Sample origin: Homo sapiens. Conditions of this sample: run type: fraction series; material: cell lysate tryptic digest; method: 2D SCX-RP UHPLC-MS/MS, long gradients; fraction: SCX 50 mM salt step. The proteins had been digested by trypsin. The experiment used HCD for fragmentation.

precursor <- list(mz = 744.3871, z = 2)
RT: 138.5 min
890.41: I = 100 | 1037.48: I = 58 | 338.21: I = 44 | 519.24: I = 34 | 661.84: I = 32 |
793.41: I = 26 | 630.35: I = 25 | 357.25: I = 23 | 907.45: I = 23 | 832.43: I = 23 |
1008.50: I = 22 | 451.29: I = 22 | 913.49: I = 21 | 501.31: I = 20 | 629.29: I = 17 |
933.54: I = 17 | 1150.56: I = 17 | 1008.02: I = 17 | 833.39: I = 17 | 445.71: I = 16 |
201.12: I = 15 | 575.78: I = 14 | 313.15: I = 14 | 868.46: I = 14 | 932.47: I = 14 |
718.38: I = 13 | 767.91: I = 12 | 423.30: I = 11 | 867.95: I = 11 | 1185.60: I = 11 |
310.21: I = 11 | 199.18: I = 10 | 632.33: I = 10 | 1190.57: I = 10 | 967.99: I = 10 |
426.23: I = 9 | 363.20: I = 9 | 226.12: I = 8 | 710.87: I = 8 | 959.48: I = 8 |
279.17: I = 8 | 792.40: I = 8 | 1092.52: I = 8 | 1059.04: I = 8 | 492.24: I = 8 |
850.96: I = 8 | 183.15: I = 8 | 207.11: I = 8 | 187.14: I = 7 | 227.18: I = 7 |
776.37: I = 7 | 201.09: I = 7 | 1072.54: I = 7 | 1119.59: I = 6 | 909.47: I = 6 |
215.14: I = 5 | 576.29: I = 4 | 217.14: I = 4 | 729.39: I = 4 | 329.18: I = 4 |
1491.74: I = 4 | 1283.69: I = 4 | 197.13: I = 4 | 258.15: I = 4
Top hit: [Gln->pyro-Glu]-QLILFGGFHESTR 99%
Modified residues: cyclisation to pyroglutamate on the N-terminus | Chemical formula: C69H102N18O19 | Mass error: +1.9 ppm | Explained intensity: 45% | Bond coverage: 9 of 12 | Precursor neutral mass: 1486.760 Da | Order not fixed by the main ion series: Q1-L2, S11-R13
Annotation: 197.13 -> a2, 199.18 -> LI-CO internal, 207.11 -> b2-H2O, 227.18 -> LI internal, 310.21 -> a3, 338.21 -> b3, 363.20 -> y3, 423.30 -> a4, 445.71 -> y8^2, 451.29 -> b4, 492.24 -> y4, 519.24 -> y9^2, 575.78 -> y10^2, 629.29 -> y5, 632.33 -> y11^2, 776.37 -> y6, 833.39 -> y7, 890.41 -> y8, 1037.48 -> y9, 1150.56 -> y10